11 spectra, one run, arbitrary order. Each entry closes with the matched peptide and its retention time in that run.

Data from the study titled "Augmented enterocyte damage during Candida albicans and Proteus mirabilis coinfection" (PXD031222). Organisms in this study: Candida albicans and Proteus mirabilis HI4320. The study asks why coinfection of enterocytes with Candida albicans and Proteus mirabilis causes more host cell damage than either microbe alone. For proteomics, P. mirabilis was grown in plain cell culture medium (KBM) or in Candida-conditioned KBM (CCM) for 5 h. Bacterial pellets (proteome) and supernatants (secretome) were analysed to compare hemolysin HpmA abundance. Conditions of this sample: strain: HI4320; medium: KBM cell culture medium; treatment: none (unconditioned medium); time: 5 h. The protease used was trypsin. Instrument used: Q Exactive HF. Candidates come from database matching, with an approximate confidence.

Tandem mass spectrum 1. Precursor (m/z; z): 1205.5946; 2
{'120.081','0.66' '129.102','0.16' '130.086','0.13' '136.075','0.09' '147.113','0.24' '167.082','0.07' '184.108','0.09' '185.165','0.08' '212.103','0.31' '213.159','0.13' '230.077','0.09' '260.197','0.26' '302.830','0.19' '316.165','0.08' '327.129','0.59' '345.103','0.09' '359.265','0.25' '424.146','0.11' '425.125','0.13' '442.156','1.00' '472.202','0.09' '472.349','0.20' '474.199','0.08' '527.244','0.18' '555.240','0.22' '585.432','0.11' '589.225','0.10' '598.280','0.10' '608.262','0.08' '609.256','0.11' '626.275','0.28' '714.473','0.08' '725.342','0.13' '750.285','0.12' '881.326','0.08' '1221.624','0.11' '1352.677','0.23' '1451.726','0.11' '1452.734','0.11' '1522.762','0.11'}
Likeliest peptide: VSFPNDDLAVMDYNDELIVLK (99%)
Interpreted peaks: 120.081: F immonium; 129.102: y1-H2O; 130.086: y1-NH3; 136.075: Y immonium; 147.113: y1; 260.197: y2; 316.165: b3-H2O; 327.129: int. PND; 345.103: int. NDD; 359.265: y3; 442.156: int. PNDD; 472.202: int. NDEL; 472.349: y4; 474.199: int. FPND; 555.240: int. PNDDL; 585.432: y5; 626.275: int. PNDDLA; 714.473: y6; 1221.624: y10; 1352.677: y11; 1451.726: y12; 1452.734: y12 isotope; 1522.762: y13
Eluted at 163.3 min

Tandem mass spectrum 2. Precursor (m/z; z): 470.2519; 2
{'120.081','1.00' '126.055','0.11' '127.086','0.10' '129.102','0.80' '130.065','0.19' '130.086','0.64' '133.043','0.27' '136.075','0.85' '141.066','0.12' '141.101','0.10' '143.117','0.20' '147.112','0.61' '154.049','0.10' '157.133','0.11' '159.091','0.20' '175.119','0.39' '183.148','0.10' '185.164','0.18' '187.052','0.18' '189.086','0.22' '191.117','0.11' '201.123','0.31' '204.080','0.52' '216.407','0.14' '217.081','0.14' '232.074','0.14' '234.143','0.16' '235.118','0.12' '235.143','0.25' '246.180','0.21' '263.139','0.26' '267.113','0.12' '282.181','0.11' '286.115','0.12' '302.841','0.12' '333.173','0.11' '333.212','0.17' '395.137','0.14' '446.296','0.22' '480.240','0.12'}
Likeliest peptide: C(cam)AYVLSVK (99%)
Interpreted peaks: 129.102: y1-H2O; 130.086: y1-NH3; 133.043: a1; 136.075: Y immonium; 147.112: y1; 204.080: a2; 232.074: b2; 246.180: y2; 333.212: y3; 395.137: b3; 446.296: y4
Eluted at 42.8 min

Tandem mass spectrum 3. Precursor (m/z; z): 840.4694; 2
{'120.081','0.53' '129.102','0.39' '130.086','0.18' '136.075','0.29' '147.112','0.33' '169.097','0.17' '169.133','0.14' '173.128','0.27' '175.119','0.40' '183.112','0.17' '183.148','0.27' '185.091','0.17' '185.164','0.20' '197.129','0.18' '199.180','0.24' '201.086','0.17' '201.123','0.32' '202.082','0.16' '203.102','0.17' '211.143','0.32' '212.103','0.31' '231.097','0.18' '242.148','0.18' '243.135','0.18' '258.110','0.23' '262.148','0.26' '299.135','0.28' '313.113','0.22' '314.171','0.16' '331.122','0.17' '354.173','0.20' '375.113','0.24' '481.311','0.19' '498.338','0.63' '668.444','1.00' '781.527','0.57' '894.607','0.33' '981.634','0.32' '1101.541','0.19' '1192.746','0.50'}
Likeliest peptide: LSGDDPNSLIGLPLIR (99%)
Interpreted peaks: 173.128: a2; 175.119: y1; 183.112: b2-H2O; 183.148: int. LP-CO; 201.123: b2; 202.082: int. NS; 211.143: int. LP; 212.103: int. PN; 299.135: int. PNS; 375.113: int. SGDD; 481.311: y4-NH3; 498.338: y4; 668.444: y6; 781.527: y7; 894.607: y8; 981.634: y9; 1192.746: y11
Eluted at 154.2 min

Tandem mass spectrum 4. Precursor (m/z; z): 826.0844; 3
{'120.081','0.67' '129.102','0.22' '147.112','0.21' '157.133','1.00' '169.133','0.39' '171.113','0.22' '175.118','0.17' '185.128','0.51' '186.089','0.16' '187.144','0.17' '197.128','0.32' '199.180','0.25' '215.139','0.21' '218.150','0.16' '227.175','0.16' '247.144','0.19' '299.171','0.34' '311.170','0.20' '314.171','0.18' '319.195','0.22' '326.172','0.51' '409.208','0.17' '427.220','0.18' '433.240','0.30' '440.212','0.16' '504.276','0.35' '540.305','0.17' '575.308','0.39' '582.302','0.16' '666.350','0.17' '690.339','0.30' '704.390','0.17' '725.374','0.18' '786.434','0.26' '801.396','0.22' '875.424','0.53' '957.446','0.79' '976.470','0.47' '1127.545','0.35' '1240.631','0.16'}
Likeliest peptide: AINPVETLFVVDAMTGQDAANTAK (99%)
Interpreted peaks: 120.081: F immonium; 129.102: y1-H2O; 147.112: y1; 157.133: a2; 169.133: int. PV-CO; 185.128: b2; 186.089: int. GQ; 187.144: int. TL-CO; 197.128: int. PV; 215.139: int. TL; 218.150: y2; 247.144: int. FV; 299.171: b3; 311.170: int. NPV; 314.171: int. VVD; 319.195: y3; 326.172: int. PVE; 427.220: int. PVET; 433.240: y4; 440.212: int. NPVE; 504.276: y5; 540.305: int. PVETL; 575.308: y6; 690.339: y7; 725.374: b7; 875.424: y9; 976.470: y10
Eluted at 165.9 min

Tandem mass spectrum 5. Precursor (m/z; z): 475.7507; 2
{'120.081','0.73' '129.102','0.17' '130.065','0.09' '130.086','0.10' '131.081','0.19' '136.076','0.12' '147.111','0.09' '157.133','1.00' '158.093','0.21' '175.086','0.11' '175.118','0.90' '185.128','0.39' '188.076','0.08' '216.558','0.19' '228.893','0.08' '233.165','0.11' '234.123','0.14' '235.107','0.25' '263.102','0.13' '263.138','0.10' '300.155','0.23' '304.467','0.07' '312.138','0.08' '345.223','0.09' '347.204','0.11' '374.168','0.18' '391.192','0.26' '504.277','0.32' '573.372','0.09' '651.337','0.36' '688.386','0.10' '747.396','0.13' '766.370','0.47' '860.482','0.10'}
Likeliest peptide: ALDFITDR (99%)
Interpreted peaks: 120.081: F immonium; 157.133: a2; 158.093: y1-NH3; 175.118: y1; 185.128: b2; 235.107: int. DF-CO; 263.102: int. DF; 300.155: b3; 374.168: y3-NH3; 391.192: y3; 504.277: y4; 651.337: y5; 766.370: y6
Eluted at 65.5 min

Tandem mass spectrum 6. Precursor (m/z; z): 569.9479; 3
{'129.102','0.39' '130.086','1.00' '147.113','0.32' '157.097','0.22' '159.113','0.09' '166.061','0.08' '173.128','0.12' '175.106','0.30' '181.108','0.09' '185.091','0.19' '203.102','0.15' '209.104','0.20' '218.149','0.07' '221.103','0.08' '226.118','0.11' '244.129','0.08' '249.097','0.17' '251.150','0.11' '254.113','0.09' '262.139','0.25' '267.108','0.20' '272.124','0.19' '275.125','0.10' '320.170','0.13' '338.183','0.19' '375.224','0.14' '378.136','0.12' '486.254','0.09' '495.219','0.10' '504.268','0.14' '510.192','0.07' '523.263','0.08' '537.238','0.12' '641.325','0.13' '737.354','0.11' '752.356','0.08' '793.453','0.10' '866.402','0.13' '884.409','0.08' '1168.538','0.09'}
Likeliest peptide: TTSLHANVDQHEIDK (99%)
Interpreted peaks: 129.102: y1-H2O; 130.086: y1-NH3; 147.113: y1; 175.106: a2; 181.108: int. HA-CO; 185.091: b2-H2O; 203.102: b2; 209.104: int. HA; 244.129: y2-H2O; 249.097: int. HE-H2O; 251.150: int. LH; 262.139: y2; 267.108: int. HE; 272.124: b3-H2O; 320.170: int. SLH-H2O; 338.183: int. SLH; 375.224: y3; 486.254: y4-H2O; 495.219: int. HEID; 504.268: y4; 510.192: int. DQHE; 641.325: y5; 752.356: y6-NH3; 866.402: y7-H2O; 884.409: y7
Eluted at 21.8 min

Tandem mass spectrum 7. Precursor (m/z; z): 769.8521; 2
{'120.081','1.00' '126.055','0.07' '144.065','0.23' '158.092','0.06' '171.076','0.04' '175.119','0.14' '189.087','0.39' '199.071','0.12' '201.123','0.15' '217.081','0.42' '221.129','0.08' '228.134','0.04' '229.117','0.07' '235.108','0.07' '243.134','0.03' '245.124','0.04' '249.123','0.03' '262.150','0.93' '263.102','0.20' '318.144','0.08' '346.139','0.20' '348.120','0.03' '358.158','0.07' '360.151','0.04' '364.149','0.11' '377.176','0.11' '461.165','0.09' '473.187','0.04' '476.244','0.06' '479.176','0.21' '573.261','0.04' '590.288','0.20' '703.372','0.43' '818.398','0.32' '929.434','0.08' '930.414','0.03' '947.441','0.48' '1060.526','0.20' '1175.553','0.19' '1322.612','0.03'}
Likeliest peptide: DTFDIEDINVDSR (99%)
Interpreted peaks: 120.081: F immonium; 158.092: y1-NH3; 175.119: y1; 189.087: a2; 199.071: b2-H2O; 201.123: int. DI-CO; 217.081: b2; 221.129: int. TF-CO; 228.134: int. IN; 229.117: int. DI; 235.108: int. FD-CO; 243.134: int. IE; 245.124: y2-NH3; 249.123: int. TF; 262.150: y2; 263.102: int. FD; 346.139: b3-H2O; 358.158: int. DIE; 360.151: y3-NH3; 364.149: b3; 377.176: y3; 461.165: b4-H2O; 473.187: int. DIED; 476.244: y4; 479.176: b4; 573.261: y5-NH3; 590.288: y5; 703.372: y6; 818.398: y7; 929.434: y8-H2O; 930.414: y8-NH3; 947.441: y8; 1060.526: y9; 1175.553: y10; 1322.612: y11
Eluted at 121.8 min

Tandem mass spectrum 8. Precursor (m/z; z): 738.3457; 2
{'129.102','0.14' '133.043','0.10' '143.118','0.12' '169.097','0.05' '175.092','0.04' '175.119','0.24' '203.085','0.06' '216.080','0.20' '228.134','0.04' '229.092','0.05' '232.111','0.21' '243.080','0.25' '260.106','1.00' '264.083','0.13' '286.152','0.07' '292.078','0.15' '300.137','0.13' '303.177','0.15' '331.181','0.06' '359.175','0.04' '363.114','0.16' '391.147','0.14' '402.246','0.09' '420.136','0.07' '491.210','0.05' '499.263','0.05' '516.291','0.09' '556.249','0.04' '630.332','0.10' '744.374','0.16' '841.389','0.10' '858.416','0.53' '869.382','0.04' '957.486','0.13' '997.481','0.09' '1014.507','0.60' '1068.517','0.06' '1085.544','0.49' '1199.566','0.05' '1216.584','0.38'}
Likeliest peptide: VC(cam)MAGVNNNNVQR (99%)
Interpreted peaks: 133.043: C(cam) immonium; 175.119: y1; 203.085: int. MA; 228.134: int. VQ; 229.092: int. NN; 232.111: a2; 260.106: b2; 264.083: int. C(cam)M-CO; 286.152: y2-NH3; 292.078: int. C(cam)M; 303.177: y2; 359.175: int. MAGV; 363.114: int. C(cam)MA; 391.147: b3; 402.246: y3; 420.136: int. C(cam)MAG; 499.263: y4-NH3; 516.291: y4; 630.332: y5; 744.374: y6; 841.389: y7-NH3; 858.416: y7; 957.486: y8; 997.481: y9-NH3; 1014.507: y9; 1068.517: y10-NH3; 1085.544: y10; 1199.566: y11-NH3; 1216.584: y11
Eluted at 24.7 min

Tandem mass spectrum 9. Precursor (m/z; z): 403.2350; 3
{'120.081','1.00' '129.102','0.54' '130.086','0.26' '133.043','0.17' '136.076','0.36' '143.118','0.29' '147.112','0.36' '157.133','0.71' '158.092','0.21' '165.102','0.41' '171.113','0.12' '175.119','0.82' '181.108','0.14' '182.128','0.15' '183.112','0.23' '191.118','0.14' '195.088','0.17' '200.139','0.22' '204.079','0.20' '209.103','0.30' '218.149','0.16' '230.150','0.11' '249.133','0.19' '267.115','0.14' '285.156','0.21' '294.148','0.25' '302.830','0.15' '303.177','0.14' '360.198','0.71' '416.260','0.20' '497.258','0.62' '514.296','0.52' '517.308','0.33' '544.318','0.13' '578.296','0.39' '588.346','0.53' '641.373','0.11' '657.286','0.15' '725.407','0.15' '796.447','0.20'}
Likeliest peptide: AIQVAHATVAAR (99%)
Interpreted peaks: 157.133: a2; 158.092: y1-NH3; 175.119: y1; 416.260: y4; 517.308: y5; 588.346: y6; 725.407: y7; 796.447: y8
Eluted at 23.1 min

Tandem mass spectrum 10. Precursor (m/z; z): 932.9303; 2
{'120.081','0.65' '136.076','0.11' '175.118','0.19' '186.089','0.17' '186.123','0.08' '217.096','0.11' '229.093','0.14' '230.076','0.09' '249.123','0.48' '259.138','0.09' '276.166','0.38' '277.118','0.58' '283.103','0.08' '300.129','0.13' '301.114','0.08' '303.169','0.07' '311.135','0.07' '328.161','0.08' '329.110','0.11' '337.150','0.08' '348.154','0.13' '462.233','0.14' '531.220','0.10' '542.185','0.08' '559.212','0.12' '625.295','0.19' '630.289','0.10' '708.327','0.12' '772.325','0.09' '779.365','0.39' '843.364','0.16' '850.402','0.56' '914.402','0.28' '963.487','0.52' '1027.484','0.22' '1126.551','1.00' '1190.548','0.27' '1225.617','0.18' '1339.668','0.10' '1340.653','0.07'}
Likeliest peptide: FEANNVYLAAM(ox)YGETR (99%)
Interpreted peaks: 120.081: F immonium; 136.076: Y immonium; 175.118: y1; 186.089: int. AN; 229.093: int. NN; 249.123: a2; 259.138: y2-NH3; 276.166: y2; 277.118: b2; 300.129: int. ANN; 328.161: int. NNV; 348.154: b3; 462.233: y4; 559.212: b5-NH3; 625.295: y5; 708.327: y6-CH4SO; 772.325: y6; 779.365: y7-CH4SO; 843.364: y7; 850.402: y8-CH4SO; 914.402: y8; 963.487: y9-CH4SO; 1027.484: y9; 1126.551: y10-CH4SO; 1190.548: y10; 1225.617: y11-CH4SO; 1339.668: y12-CH4SO
Eluted at 132.8 min

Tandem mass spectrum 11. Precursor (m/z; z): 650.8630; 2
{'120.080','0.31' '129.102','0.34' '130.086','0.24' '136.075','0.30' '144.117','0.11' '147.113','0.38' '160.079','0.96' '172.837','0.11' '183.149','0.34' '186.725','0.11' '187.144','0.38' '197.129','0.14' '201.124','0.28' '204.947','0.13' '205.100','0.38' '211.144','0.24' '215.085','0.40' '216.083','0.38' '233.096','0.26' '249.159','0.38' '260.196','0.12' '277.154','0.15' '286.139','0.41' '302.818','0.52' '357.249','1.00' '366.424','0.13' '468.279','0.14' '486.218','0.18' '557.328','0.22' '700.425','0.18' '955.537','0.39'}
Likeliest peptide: MTIGDIIAEPLK (99%)
Interpreted peaks: 129.102: y1-H2O; 130.086: y1-NH3; 147.113: y1; 205.100: a2; 215.085: b2-H2O; 233.096: b2; 260.196: y2; 286.139: int. IGD; 357.249: y3; 468.279: y4-H2O; 557.328: y5; 955.537: y9
Eluted at 141.3 min